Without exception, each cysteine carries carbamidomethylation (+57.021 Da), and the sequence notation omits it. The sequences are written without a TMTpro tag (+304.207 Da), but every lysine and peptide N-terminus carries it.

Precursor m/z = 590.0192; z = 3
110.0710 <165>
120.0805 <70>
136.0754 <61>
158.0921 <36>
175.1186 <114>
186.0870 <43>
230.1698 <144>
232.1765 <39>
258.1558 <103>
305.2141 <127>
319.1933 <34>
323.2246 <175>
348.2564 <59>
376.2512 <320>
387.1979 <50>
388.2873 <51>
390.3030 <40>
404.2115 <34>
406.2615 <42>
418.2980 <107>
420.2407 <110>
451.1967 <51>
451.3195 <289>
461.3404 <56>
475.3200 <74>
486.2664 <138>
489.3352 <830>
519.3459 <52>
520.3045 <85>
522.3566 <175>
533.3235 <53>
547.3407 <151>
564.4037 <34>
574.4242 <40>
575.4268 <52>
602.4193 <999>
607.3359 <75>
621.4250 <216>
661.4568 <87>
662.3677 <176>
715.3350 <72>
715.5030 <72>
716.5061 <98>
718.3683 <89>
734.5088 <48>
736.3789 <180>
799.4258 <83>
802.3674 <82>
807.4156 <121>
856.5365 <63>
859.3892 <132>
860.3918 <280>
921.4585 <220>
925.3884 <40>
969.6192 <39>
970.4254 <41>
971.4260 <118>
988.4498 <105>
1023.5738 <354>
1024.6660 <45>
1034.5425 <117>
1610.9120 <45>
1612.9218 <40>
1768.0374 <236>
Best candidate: SGASEANLIVAK
Match confidence: almost certain, 99%
Monoisotopic mass: 1767.0387 Da; Explained intensity: 24%; Cleavages seen: 9 of 11; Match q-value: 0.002; Precursor neutral mass: 1767.036 Da; Stretches of unproven order: S1-A3
Ions assigned:
451.3195	y1
522.3566	y2
621.4250	y3
734.5088	y4
520.3045	b3
607.3359	b4
736.3789	b5
807.4156	b6
921.4585	b7
1034.5425	b8
718.3683	b5-H2O
1768.0374	parent
305.2141	whole tag

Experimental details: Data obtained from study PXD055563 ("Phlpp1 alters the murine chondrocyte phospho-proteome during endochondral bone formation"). The biological material was derived from Mus musculus. Experimental condition: material: chondrocytes; extract: total protein (unenriched); fraction: 06. Protein cleavage by trypsin. Spectra from Orbitrap Fusion Lumos.